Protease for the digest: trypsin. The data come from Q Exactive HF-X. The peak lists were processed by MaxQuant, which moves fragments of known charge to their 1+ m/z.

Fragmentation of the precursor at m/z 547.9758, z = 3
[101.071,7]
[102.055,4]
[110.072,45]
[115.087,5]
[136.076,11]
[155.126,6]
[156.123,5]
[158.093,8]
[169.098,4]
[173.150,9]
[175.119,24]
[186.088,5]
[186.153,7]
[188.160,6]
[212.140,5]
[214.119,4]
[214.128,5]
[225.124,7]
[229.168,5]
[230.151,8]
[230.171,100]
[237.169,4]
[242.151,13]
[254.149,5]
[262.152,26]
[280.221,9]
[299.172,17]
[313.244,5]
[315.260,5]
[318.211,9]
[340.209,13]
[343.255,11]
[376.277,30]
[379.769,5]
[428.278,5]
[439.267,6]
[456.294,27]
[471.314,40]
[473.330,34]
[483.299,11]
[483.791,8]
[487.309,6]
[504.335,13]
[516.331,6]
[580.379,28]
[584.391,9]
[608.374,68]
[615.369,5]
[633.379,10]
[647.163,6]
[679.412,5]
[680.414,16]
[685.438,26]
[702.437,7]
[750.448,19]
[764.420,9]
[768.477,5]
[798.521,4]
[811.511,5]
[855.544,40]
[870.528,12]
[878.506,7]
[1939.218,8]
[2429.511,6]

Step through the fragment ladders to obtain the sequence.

From precursor m/z 547.9758 and charge 3+, the neutral mass comes to 1640.906 Da.

The y-ion series, read from the C-terminus, with a start of 19.018 (water plus a proton):
y1 376.277: +357.259 = K(+229.16)
y2 504.335: +128.058 = Q
y3 633.379: +129.044 = E
y4 764.420: +131.041 = M
Between the last y ion and the whole peptide (MH+): 877.49 = a gap, not read here

The b series goes from the N-terminus, and its starting value is a proton (1.007):
b1 343.255: +342.248 = L/I with the terminal +229.16
b2 471.314: +128.059 = Q
b3 608.374: +137.060 = H
b4 679.412: +71.038 = A
b5 750.448: +71.036 = A
b6 878.506: +128.058 = Q

The peptide in the match is (tmt)-LQHAAQMEQK(tmt), at 1640.907 Da by calculation. The ladders do not distinguish L from I.

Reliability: 99%
Ions assigned: 101.071 -> immonium Q, 102.055 -> immonium E, 110.072 -> immonium H, 230.171 -> intact tag, 315.260 -> a1, 340.209 -> b4^2, 343.255 -> b1, 376.277 -> y1, 471.314 -> b2, 487.309 -> y2-NH3, 504.335 -> y2, 580.379 -> a3, 608.374 -> b3, 615.369 -> y3-H2O, 633.379 -> y3, 679.412 -> b4, 750.448 -> b5, 764.420 -> y4, 878.506 -> b6